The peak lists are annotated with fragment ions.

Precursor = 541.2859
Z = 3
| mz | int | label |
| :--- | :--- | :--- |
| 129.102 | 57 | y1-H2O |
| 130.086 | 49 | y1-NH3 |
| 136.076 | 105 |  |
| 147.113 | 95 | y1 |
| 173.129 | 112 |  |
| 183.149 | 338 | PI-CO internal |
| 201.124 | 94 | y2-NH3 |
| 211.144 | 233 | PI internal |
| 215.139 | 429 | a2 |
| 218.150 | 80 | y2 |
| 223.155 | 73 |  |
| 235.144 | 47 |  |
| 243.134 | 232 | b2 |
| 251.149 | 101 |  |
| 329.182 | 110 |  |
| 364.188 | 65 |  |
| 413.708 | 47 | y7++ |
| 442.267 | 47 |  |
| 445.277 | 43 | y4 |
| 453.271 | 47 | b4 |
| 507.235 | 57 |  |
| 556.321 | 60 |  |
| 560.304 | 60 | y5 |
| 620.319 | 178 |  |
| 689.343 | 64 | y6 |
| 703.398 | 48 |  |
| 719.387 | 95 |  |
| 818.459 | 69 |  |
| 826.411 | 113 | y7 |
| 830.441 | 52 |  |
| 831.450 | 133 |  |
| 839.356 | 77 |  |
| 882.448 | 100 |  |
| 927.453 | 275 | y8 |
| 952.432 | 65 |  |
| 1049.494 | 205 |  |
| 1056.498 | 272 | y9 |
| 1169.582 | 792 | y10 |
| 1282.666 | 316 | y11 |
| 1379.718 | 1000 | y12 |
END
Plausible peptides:
  LEPIIETHEDNLAK 99%
Monoisotopic mass: 1620.8359 Da
Explained intensity: 72%
Bonds covered: 11 of 13
Species: Trichoplusia ni
Measured neutral mass: 1620.836 Da

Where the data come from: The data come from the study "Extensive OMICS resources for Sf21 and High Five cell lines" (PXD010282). Species listed for the study: Spodoptera frugiperda and Trichoplusia ni. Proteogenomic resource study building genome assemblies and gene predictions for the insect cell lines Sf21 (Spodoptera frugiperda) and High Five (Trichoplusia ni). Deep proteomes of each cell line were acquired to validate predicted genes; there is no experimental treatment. The proteins were cleaved with trypsin. Charge deconvolution was applied to those fragments whose charge was readable.